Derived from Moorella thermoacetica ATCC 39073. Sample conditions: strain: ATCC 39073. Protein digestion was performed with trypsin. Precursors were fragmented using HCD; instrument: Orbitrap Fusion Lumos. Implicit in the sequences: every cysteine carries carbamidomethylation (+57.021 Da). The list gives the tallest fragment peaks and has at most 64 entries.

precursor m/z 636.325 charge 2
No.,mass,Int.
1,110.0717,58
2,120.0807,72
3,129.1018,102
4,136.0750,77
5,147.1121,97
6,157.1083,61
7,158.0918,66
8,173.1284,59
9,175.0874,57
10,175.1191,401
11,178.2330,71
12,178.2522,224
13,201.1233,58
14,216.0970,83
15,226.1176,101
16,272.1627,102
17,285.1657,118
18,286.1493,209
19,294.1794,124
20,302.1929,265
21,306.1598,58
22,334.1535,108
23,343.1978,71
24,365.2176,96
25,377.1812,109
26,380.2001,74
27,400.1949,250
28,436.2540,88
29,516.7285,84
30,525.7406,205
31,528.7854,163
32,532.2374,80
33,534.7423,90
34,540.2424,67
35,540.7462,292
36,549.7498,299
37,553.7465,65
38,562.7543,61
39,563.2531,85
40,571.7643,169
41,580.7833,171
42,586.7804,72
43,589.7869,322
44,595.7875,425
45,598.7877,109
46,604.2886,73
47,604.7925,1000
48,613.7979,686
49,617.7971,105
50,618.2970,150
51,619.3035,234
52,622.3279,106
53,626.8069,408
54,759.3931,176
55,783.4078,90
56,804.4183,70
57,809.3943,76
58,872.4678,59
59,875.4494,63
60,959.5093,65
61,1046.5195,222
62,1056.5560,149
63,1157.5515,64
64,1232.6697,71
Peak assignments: 175.12 -> y1, 622.33 -> y5, 759.39 -> y6, 380.20 -> y6^2+, 872.47 -> y7, 959.51 -> y8, 1056.56 -> y9, 528.79 -> y9^2+, 216.10 -> b2, 157.11 -> y1-18, 158.09 -> y1-17, 110.07 -> H immonium, 136.08 -> Y immonium
Proposed sequence: TNPSIHAYVNR
ID confidence: 0.90
Alternative assignments: none in contention
Elemental formula: C55H86N18O17; Calculated mass: 1270.6418 Da; Share of listed intensity explained: 16%; Precursor neutral mass: 1270.635 Da; Order not shown by the fragments: T1-N2, A7-N10